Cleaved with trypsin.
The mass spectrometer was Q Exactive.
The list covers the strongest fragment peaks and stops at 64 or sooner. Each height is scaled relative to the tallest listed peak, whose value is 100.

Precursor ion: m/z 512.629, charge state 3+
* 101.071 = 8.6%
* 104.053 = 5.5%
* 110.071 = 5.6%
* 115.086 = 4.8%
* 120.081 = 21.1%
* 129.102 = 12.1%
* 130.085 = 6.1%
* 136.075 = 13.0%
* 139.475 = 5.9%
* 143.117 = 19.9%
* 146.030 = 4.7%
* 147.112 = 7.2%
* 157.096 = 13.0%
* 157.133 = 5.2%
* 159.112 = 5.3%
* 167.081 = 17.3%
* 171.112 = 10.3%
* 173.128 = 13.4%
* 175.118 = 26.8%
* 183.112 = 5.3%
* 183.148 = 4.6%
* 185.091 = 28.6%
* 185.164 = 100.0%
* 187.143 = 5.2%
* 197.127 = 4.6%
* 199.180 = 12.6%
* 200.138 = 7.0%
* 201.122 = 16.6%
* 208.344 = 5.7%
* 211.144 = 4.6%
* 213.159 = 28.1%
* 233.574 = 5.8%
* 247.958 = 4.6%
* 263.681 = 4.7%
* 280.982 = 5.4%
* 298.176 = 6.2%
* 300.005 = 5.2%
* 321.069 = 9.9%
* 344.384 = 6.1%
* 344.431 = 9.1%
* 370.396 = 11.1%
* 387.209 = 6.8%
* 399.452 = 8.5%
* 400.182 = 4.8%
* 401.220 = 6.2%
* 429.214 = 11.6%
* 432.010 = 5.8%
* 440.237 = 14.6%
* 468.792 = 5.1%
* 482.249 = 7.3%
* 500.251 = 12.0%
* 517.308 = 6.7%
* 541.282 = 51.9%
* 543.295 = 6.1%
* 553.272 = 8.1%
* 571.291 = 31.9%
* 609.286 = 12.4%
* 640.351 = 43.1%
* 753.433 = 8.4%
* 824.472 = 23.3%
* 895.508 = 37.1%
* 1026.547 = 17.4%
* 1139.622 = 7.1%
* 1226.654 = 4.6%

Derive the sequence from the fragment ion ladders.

Given a precursor m/z of 512.629 and a charge of 3+, the neutral mass equals 1534.865 Da.

Series: y; read from: C-terminus; start: water plus a proton (19.018):
y1 175.118: +156.100 = R
y3 440.237: +265.119 = a gap consistent with H + Q
y4 541.282: +101.045 = T
y5 640.351: +99.069 = V
y6 753.433: +113.082 = L/I
y7 824.472: +71.039 = A
y8 895.508: +71.036 = A
y9 1026.547: +131.039 = M
y10 1139.622: +113.075 = L/I
y11 1226.654: +87.032 = S
Subtract the last y ion from the whole peptide (MH+): 309.22 = residues not identified by this step

Sequence with mass gaps: <309.22>SLMAALVT<265.119>R. I and L are not distinguished.

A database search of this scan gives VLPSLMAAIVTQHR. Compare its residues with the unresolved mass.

VLP weighs 309.205, for the gap of 309.22.
QH weighs 265.117, for the gap of 265.119.
Its calculated mass is 1534.865 Da, and the precursor gives 1534.865.

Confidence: 99%
Fragment annotation: 101.071 = imm(Q); 104.053 = imm(M); 110.071 = imm(H); 157.096 = int PS-28; 167.081 = int PS-18; 173.128 = int SL-28; 175.118 = y1; 183.112 = int SL-18; 183.148 = int LP-28; 185.091 = int PS; 185.164 = a2; 201.122 = int SL; 211.144 = int LP; 213.159 = b2; 298.176 = int LPS; 429.214 = int PSLM; 440.237 = y3; 500.251 = int PSLMA; 541.282 = y4; 571.291 = int PSLMAA; 640.351 = y5; 753.433 = y6; 824.472 = y7; 895.508 = y8; 1026.547 = y9; 1139.622 = y10; 1226.654 = y11